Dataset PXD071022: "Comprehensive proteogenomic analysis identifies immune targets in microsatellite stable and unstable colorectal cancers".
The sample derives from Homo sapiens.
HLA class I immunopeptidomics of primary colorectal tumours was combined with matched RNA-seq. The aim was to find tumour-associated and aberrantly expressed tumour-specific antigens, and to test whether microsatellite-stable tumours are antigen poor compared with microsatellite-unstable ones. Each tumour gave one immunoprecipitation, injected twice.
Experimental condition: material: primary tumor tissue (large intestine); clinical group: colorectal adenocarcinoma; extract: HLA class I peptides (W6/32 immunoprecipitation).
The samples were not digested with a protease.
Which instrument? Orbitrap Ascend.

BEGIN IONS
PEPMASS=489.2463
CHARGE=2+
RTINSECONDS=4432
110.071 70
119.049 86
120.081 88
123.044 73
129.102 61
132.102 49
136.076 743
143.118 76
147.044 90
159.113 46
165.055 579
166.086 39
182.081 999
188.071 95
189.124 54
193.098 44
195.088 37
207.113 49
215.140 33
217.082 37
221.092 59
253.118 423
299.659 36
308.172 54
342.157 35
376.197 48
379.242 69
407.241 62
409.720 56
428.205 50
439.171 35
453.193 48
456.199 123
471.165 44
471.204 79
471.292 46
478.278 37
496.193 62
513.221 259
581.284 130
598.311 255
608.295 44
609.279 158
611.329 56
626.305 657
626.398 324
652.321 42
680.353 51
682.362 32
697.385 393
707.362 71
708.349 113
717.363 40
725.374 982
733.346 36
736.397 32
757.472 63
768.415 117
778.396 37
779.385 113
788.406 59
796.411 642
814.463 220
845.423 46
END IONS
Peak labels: 182.081 y1 +Y, 253.118 y2 +A, 456.199 b4, 513.221 b5 +G, 626.305 b6 +L, 725.374 b7 +V, 796.411 b8 +A, 439.171 b4-NH3, 496.193 b5-NH3, 608.295 b6-H2O, 609.279 b6-NH3, 707.362 b7-H2O, 708.349 b7-NH3, 778.396 b8-H2O, 779.385 b8-NH3, 428.205 a4, 598.311 a6, 768.415 a8, 195.088 internal HG, 308.172 internal HGL, 342.157 internal GFH, 407.241 internal HGLV, 110.071 immonium H, 120.081 immonium F, 136.076 immonium Y
Peptide: NGFHGLVAY (99%)
Modified residues: none; Chemical formula: C46H64N12O12; Calculated monoisotopic mass: 976.4767 Da; Precursor error: +1.4 ppm; Cleavages seen: 5 of 8; Protein match: Constitutive coactivator of PPAR-gamma-like protein 1 (FAM120A, Q9NZB2); Location: 177-185; Organism: Homo sapiens; Measured neutral mass: 976.478 Da; Order taken from the database: N1-H4